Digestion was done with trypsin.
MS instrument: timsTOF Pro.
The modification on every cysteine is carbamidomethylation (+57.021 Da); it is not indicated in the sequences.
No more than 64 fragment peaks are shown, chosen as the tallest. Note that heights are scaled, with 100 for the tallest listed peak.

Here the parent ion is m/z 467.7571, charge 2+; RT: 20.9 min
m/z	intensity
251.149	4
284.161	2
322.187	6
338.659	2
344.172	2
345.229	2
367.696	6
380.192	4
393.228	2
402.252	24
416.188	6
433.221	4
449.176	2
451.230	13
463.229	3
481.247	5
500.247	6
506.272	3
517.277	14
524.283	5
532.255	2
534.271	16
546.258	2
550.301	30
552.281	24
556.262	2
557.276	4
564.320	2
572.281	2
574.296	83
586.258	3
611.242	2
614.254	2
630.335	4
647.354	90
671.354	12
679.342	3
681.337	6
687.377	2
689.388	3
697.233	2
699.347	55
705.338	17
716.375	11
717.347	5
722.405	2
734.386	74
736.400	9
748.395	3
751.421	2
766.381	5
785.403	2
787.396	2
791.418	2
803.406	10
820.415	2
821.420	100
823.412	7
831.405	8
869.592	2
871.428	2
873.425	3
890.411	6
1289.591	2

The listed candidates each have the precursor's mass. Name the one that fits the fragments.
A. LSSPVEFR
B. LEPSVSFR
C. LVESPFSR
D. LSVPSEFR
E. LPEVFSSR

LSSPVEFR, listed as A. How many b and y ions does each candidate match? 7 for A, 2 for B, 2 for C, 5 for D and 1 for E.

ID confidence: 0.99
Peak labels: [(322.187, "y2"), (451.230, "y3"), (550.301, "y4"), (647.354, "y5"), (734.386, "y6"), (367.696, "y6^2+"), (821.420, "y7"), (433.221, "y3-H2O"), (716.375, "y6-H2O"), (803.406, "y7-H2O"), (284.161, "internal SPV")]